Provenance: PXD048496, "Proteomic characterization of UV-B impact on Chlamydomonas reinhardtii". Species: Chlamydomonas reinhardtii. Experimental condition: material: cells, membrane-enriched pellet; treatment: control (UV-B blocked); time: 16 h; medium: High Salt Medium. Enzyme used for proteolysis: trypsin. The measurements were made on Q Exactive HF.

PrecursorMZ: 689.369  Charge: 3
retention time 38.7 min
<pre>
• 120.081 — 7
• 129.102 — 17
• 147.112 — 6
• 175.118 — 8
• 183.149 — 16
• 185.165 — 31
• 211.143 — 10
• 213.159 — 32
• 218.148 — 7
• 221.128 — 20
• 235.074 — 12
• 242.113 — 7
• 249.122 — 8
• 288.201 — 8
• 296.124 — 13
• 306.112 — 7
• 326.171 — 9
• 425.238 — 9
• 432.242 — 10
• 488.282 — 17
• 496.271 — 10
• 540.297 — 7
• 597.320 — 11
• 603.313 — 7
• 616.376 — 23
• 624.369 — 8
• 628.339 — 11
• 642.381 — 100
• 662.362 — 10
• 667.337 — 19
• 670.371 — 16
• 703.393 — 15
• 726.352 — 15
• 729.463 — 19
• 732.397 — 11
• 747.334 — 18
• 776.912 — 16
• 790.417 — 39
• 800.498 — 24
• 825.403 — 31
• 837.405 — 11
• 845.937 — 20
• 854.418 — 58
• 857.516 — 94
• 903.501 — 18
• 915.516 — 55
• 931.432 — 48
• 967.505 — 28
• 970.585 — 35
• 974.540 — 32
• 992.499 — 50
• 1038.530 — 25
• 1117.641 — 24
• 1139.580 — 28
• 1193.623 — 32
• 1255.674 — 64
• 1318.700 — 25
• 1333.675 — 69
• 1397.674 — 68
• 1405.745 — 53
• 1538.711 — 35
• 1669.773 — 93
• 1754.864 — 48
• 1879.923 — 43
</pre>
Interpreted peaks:
ion	m/z
imm. F	120.08
y1-H2O	129.10
y1	147.11
a2	185.17
b2	213.16
y2	218.15
internal PID	326.17
internal PIDV	425.24
y4	432.24
b5-H2O	496.27
y6-H2O	624.37
y6	642.38
y13++	703.39
y14++	776.91
y15-H2O++	825.40
y8	857.52
b9-H2O	931.43
y9	970.59
y10	1117.64
y13	1405.75
y16	1754.86
Suggested sequence: VLVSDM(ox)SSNFISKPIDVAK (confident)
Elemental formula: C91H152N22O30S
Theoretical neutral mass: 2065.0765 Da
Explained intensity: 35%
Bond coverage: 11 of 18
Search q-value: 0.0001
Species: Chlamydomonas reinhardtii
Observed mass: 2065.085 Da
Residues the ladder does not order: V1-L2, S4-D5, S7-N9, S12-K13, P14-I15, D16-V17
Likely also present: M(ox)SATFIGNSTAIQEM(ox)FKR (3+), giving y1 175.12, b2 235.07, b3 306.11, y4 597.32, y6 854.42, y7 967.51, y9 1139.58, y12 1397.67